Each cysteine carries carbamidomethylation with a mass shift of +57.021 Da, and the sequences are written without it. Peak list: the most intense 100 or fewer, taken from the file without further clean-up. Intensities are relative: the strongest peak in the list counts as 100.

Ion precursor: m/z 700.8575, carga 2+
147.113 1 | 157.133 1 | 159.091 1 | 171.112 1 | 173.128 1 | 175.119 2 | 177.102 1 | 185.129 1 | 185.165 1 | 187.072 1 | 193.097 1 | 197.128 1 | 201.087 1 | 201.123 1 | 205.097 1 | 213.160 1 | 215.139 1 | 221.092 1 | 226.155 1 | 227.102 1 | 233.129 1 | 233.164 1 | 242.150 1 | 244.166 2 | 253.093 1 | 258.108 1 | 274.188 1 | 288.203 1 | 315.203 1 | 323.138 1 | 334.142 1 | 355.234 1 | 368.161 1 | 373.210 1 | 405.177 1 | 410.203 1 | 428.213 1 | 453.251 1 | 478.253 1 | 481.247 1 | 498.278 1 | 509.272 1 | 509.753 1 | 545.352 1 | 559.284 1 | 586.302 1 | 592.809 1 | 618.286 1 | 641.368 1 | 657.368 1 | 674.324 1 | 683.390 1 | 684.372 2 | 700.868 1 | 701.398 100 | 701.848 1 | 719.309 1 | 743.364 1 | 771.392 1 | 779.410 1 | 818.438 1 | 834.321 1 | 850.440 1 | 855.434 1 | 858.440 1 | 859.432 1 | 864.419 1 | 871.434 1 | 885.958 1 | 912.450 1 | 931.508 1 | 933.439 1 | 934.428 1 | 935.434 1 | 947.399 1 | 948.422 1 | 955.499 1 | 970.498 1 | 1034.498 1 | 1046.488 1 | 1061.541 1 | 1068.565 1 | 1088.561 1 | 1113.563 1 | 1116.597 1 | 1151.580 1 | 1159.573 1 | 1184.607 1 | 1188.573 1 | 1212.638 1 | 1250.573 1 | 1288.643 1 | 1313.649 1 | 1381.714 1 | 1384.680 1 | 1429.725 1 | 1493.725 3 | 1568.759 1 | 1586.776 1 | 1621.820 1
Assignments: 147.113 y1 +K, 373.210 y3 +PE, 559.284 y5 +AD, 719.309 y6 +C, 834.321 y7 +D, 947.399 y8 +L, 1046.488 y9 +V, 1159.573 y10 +I, 242.150 b3 +AAV, 355.234 b4 +I
Candidate: AAVIVLDCADPEK (80%); else AAVIVLDCADEPK (10%)
The order of two neighbouring residues is in doubt.

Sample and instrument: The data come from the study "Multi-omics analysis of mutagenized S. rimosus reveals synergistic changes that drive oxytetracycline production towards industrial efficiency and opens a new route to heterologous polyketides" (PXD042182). The sample originates from Streptomyces rimosus subsp. rimosus. Experimental condition: material: cells. Cleaved with trypsin. Which instrument? Q Exactive HF. These are deconvoluted peaks, so an ion of higher charge, the precursor included, can appear at its 1+ m/z.